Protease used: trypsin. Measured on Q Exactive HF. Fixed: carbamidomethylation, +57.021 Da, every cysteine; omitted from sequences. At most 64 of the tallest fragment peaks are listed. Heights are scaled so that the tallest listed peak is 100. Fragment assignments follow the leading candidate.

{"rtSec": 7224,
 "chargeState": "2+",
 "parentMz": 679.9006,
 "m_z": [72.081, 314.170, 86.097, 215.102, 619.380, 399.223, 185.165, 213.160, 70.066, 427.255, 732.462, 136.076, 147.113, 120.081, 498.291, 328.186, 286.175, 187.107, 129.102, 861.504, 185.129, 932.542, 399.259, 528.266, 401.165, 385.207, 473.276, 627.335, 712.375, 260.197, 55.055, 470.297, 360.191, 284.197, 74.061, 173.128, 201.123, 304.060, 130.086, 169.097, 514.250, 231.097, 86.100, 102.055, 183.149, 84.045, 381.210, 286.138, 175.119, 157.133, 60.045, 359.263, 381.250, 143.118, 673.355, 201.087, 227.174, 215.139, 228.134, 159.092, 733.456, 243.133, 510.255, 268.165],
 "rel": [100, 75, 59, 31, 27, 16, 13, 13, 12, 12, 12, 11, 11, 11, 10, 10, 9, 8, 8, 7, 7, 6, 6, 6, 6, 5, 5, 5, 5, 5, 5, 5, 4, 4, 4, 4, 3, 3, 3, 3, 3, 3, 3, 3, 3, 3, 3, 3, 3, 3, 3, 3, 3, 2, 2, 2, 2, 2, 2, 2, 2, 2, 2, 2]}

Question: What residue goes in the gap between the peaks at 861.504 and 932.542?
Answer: The observed gap, 71.038, agrees with the residue mass of alanine (A), 71.037.

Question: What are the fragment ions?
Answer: 147.113 y1 | 260.197 y2 | 359.263 y3 | 619.380 y5 | 732.462 y6 | 861.504 y7 | 932.542 y8 | 215.102 b2 | 314.170 b3 | 427.255 b4 | 498.291 b5 | 627.335 b6 | 129.102 y1-H2O | 130.086 y1-NH3 | 187.107 a2 | 286.175 a3 | 399.259 a4 | 470.297 a5 | 157.133 internal-LA-CO | 185.129 internal-LA | 185.165 internal-VL-CO | 201.087 internal-AE | 213.160 internal-VL | 215.139 internal-EI-CO | 243.133 internal-EI | 284.197 internal-VLA | 328.186 internal-DVL | 360.191 internal-PYV | 399.223 internal-DVLA | 473.276 internal-IPYV | 70.066 imm. P | 72.081 imm. V | 84.045 imm. E-H2O | 86.097 imm. L/I | 102.055 imm. E | 136.076 imm. Y

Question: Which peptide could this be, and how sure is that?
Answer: VDVLAEIPYVIK
Estimated confidence: very strong

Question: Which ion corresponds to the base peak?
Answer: The signal at m/z 72.081 is annotated imm. V: the immonium ion of valine.

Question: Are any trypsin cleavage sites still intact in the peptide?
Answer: There are none.